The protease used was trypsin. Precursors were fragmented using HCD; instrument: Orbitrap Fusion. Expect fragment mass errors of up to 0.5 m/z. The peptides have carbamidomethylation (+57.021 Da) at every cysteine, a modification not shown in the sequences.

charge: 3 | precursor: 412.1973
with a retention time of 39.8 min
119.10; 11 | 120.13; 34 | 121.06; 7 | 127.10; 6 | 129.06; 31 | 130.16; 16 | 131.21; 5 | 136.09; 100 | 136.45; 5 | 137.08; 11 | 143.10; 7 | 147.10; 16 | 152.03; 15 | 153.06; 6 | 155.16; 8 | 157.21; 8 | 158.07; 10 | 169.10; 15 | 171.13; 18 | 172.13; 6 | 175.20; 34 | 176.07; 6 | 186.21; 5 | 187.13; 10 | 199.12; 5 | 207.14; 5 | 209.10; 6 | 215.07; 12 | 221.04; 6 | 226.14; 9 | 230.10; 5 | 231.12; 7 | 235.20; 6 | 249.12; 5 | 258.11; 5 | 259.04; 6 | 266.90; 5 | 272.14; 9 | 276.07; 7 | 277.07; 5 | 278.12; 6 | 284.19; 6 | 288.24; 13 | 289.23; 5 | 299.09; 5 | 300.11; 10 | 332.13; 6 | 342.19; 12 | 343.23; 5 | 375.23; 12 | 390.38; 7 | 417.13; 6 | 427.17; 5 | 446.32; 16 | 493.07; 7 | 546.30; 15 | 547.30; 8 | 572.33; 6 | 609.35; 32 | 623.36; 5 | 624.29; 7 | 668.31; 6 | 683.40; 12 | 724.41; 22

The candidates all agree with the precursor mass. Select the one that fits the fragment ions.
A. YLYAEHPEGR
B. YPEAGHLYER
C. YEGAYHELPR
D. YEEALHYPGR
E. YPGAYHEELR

Option E: YPGAYHEELR. b and y ions matched to peaks: 4 for A, 3 for B, 4 for C, 2 for D and 7 for E.

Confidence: 0.99
Peak identities: 175.20 (y1 +R), 288.24 (y2 +L), 546.30 (y4 +EE), 683.40 (y5 +H), 342.19 (y5(2+)), 157.21 (y1-18), 158.07 (y1-17), 300.11 (b3-18), 136.09 (Y immonium)